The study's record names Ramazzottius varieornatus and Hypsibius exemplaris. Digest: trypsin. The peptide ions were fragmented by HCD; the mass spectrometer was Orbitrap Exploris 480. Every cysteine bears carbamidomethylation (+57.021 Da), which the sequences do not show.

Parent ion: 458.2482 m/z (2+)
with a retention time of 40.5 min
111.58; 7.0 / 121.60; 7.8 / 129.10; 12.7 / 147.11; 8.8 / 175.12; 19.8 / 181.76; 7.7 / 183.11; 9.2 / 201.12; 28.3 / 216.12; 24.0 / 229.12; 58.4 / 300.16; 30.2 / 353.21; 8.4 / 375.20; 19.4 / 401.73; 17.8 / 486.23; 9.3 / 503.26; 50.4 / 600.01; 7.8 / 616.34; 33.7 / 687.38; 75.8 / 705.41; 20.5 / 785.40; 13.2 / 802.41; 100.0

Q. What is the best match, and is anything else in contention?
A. IDALQAER
Confidence: confident, 99%

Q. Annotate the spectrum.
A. 175.12 y1 | 201.12 a2 | 229.12 b2 | 300.16 b3 | 375.20 y3 | 486.23 y4-NH3 | 503.26 y4 | 616.34 y5 | 687.38 y6 | 802.41 y7